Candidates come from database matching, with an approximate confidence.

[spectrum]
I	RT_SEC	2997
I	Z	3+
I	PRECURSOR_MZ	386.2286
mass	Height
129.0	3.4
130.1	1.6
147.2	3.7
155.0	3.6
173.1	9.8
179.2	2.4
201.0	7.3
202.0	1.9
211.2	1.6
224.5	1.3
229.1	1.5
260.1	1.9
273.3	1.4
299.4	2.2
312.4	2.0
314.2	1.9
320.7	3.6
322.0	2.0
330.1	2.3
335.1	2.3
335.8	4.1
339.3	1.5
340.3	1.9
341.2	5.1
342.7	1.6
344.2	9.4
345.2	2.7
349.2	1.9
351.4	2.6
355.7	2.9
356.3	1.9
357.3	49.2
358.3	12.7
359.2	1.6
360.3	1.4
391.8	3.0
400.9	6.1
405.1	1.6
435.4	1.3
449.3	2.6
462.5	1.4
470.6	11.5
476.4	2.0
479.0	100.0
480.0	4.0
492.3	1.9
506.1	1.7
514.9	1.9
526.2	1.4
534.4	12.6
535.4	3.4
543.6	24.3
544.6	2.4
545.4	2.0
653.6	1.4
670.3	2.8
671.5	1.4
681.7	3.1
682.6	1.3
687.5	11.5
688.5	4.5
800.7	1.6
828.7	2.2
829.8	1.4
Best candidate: AEKFPNIPLK, probability 99%
Molecular formula: C55H89N13O14; Precursor error: -1.1 ppm; Matched intensity: 75%; Backbone bonds with an ion: 8 of 9; Taxon: Gallus gallus; Residues the ladder does not order: P5-N6
Assigned peaks: 147.2 y1; 357.3 y3; 179.2 y3 2+; 681.7 y6; 341.2 y6 2+; 828.7 y7; 479.0 y8 2+; 543.6 y9 2+; 201.0 b2; 476.4 b4; 687.5 b6; 344.2 b6 2+; 400.9 b7 2+; 449.3 b8 2+; 534.4 y9-H2O 2+; 173.1 a2; 470.6 y4 or y8-NH3 2+; 358.3 y3 isotope; 682.6 y6 isotope; 688.5 b6 isotope; 829.8 y7 isotope

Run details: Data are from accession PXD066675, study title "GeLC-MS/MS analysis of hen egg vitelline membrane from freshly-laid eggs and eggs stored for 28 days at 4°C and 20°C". Organism: Gallus gallus. The proteins were cleaved with trypsin. Instrument of acquisition: LTQ Orbitrap Velos. Fragment tolerance: 0.5 m/z.